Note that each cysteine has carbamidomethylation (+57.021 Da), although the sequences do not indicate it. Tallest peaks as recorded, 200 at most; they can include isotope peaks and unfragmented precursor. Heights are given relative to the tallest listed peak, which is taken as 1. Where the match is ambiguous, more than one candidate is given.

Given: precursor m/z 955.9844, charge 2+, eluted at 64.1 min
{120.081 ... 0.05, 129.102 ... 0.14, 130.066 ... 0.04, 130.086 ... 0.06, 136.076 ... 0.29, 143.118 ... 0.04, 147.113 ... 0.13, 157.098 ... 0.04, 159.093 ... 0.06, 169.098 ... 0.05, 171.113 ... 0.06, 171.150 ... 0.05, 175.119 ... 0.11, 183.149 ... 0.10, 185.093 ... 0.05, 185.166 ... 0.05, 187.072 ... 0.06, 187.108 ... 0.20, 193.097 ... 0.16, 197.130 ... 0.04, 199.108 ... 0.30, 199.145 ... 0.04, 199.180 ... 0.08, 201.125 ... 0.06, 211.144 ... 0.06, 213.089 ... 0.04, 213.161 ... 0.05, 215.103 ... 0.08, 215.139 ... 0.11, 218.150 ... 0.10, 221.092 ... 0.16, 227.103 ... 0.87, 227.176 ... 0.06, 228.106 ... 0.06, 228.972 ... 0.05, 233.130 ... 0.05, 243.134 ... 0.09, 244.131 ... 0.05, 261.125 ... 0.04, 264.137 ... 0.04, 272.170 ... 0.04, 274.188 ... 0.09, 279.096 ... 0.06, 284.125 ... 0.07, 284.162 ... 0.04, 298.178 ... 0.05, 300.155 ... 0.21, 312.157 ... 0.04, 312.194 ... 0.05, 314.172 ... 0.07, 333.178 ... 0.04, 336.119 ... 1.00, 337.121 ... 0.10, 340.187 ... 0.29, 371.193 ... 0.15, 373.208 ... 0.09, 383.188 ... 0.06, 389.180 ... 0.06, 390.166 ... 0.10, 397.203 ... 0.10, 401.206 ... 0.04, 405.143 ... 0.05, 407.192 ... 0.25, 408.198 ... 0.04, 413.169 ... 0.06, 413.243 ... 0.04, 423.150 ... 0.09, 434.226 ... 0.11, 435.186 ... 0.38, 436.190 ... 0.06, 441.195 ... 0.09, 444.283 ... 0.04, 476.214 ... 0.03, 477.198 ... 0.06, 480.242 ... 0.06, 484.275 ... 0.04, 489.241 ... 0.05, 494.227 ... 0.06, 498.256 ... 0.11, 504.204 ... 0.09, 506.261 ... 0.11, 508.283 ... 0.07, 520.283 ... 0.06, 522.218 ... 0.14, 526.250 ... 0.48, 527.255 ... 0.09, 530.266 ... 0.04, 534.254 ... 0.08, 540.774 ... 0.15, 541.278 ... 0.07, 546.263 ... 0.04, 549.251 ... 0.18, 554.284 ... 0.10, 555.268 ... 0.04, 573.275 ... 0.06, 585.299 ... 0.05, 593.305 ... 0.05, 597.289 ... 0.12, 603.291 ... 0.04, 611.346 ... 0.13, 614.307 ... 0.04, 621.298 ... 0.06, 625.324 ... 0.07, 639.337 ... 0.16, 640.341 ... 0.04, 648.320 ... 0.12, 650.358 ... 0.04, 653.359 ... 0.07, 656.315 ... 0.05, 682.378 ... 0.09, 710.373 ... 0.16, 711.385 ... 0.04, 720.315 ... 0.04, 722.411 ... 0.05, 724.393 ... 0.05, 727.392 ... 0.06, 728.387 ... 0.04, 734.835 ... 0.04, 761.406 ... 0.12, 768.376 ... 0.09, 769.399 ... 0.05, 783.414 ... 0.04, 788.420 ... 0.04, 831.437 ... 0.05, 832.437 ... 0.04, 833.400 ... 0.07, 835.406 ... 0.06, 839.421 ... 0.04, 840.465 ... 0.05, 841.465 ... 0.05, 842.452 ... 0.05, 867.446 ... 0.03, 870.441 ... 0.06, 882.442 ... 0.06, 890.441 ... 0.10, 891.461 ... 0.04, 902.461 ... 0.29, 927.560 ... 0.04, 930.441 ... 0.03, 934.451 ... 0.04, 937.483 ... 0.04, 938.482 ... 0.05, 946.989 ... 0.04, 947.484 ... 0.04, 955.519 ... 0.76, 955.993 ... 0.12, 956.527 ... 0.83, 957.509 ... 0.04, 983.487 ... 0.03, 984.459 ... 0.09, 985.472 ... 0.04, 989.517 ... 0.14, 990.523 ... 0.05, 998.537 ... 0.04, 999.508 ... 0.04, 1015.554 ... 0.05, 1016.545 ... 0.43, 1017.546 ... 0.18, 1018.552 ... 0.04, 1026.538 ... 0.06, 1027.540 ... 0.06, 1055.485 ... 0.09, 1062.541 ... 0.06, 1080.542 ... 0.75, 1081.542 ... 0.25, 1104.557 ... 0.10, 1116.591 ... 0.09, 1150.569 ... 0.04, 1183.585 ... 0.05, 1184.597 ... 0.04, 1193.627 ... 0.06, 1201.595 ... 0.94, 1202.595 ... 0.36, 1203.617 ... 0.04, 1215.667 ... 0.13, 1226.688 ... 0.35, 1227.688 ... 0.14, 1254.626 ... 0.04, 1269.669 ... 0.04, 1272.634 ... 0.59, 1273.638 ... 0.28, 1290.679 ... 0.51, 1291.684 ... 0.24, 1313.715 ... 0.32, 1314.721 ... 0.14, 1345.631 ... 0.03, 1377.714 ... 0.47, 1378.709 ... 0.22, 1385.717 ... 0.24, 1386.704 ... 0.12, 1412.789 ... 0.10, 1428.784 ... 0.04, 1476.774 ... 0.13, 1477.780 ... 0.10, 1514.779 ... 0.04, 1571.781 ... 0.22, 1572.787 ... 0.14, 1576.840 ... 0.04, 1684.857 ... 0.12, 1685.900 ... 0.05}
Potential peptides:
1. GYDVVSPIPTCTLM[+15.9949]LTK, probability 99%
Formula: C84H139N19O27S2
Monoisotopic mass: 1909.9529 Da
Precursor error: +0.7 ppm
Order taken from the database: G1-Y2, T12-L13, M14-T16
Ions assigned: 336.12 -> b3+; 1080.54 -> y9+; 1290.68 -> y11+; 1377.71 -> y12+; 1016.55 -> y9-CH4SO+; 435.19 -> b4+; 1226.69 -> y11-CH4SO+; 1313.72 -> y12-CH4SO+; 136.08 -> imm(Y); 1081.54 -> y9+ iso1; 407.19 -> a4+; 1291.68 -> y11+ iso1; 1378.71 -> y12+ iso1; 1017.55 -> y9-CH4SO+ iso1; 221.09 -> b2+; 193.10 -> a2+; 540.77 -> y9++; 1227.69 -> y11-CH4SO+ iso1; 1314.72 -> y12-CH4SO+ iso1; 129.10 -> y1-H2O+; 1476.77 -> y13+; 147.11 -> y1+; 506.26 -> a5+; 1477.78 -> y13+ iso1; 337.12 -> b3+ iso1; 1412.79 -> y13-CH4SO+; 534.25 -> b5+; 314.17 -> int(DVV); 541.28 -> y9++ iso1; 508.28 -> y4+; 130.09 -> y1-NH3+; 882.44 -> y7+; 436.19 -> b4+ iso1; 1193.63 -> y10+; 1062.54 -> y9-H2O+; 722.41 -> y6+; 312.19 -> int(IPT); 298.18 -> int(SPI); 284.16 -> int(VSP); 788.42 -> y14++; 1018.55 -> y9-CH4SO+ iso2; 408.20 -> a4+ iso1; 444.28 -> y4-CH4SO+; 983.49 -> y8+; 476.21 -> int(TCTL)

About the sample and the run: Recorded for this sample: organism: Metallosphaera javensis; material: whole cells; treatment: none (host monoculture). The digest was prepared with trypsin. Note that the data were acquired on Orbitrap Exploris 480 with HCD fragmentation.